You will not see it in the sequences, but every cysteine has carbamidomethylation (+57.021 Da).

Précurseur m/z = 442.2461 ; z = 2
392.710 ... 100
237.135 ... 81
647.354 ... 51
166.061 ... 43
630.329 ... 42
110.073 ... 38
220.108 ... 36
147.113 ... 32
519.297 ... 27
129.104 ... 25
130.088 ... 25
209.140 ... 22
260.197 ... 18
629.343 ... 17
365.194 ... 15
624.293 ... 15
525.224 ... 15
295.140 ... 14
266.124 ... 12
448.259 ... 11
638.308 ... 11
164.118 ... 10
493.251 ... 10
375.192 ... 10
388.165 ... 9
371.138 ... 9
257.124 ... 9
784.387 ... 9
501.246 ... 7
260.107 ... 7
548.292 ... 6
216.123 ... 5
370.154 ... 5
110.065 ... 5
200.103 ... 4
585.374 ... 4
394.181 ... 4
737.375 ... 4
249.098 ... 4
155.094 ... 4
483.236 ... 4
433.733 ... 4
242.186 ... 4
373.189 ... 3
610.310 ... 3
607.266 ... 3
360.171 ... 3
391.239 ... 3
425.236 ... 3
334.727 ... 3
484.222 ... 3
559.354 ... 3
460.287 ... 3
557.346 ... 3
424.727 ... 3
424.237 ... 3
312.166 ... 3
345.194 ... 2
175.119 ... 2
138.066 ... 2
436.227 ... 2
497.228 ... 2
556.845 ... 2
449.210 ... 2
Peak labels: 147.113 [y1]; 260.197 [y2]; 391.239 [y3]; 448.259 [y4]; 519.297 [y5]; 647.354 [y6]; 392.710 [y7^2]; 237.135 [b2]; 365.194 [b3]; 436.227 [b4]; 493.251 [b5]; 624.293 [b6]; 737.375 [b7]; 130.088 [y1-NH3]; 242.186 [y2-H2O]; 630.329 [y6-NH3]; 607.266 [b6-NH3]; 209.140 [a2]; 433.733 [precursor-NH3^2]; 200.103 [internal-QA]; 257.124 [internal-QAG]; 260.107 [internal-AGM]; 266.124 [internal-HQ]; 373.189 [internal-AGML]; 388.165 [internal-QAGM]; 394.181 [internal-HQAG]; 110.073 [H immonium]
Putative peptide: VHQAGMLK [0.99]
Theoretical neutral mass: 882.4746 Da | Backbone bonds with an ion: 7 of 7 | Source protein: Actin-related protein 2/3 complex subunit 2 (ARPC2, O15144) | Protein's organism: Homo sapiens | Neutral mass: 882.478 Da | Order taken from the database: none

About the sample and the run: Sample origin: Homo sapiens. The fragments were produced by HCD.